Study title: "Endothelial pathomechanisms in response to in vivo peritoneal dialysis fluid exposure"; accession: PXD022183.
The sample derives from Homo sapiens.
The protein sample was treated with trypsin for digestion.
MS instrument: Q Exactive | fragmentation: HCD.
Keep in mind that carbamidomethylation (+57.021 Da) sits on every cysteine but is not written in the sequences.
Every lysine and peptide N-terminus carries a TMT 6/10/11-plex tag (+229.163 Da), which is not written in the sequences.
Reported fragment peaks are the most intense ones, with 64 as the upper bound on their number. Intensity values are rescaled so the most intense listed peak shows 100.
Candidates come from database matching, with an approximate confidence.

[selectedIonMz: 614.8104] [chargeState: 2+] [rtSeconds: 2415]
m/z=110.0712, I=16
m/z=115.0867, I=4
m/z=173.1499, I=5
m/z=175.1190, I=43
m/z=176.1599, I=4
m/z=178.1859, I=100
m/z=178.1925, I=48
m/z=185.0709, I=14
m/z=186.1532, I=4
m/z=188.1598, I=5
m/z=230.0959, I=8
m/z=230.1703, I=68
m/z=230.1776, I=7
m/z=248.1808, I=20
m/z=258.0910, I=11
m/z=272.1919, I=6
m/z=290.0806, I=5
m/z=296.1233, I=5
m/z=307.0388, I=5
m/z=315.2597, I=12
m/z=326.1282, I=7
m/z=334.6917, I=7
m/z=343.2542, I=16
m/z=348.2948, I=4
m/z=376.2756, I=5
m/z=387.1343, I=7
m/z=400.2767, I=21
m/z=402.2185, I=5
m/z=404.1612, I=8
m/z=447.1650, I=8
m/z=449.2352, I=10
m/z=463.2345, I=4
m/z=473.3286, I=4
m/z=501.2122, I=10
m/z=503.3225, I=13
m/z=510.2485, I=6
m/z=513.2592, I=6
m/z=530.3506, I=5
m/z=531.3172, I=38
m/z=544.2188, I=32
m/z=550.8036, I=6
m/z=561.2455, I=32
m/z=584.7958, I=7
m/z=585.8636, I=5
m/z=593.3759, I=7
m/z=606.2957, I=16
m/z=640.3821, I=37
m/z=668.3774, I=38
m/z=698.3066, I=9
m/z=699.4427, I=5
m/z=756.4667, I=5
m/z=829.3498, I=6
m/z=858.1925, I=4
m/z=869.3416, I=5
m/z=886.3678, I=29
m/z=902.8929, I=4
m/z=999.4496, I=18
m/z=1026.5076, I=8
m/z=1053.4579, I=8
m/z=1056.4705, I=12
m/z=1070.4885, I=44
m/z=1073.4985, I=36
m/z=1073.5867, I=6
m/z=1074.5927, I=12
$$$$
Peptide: LGMHPCER
How sure: confident, 99%
Not ruled out: -
Molecular formula: C48[13C]4H86N15[15N]O14S2
Monoisotopic mass: 1227.6055 Da
Precursor error: +0.6 ppm
Matched intensity: 48%
Bond coverage: 6 of 7
Species: Homo sapiens
Observed mass: 1227.606 Da
Order not shown by the fragments: P5-C6
Ions assigned:
175.1190,y1
561.2455,y4
698.3066,y5
829.3498,y6
886.3678,y7
343.2542,b1
400.2767,b2
531.3172,b3
668.3774,b4
334.6917,b4++
463.2345,b6++
447.1650,y3-NH3
544.2188,y4-NH3
869.3416,y7-NH3
315.2597,a1
503.3225,a3
640.3821,a4
606.2957,p-NH3++
326.1282,int. GMH
387.1343,int. PCE
110.0712,imm(H)
230.1703,cleaved tag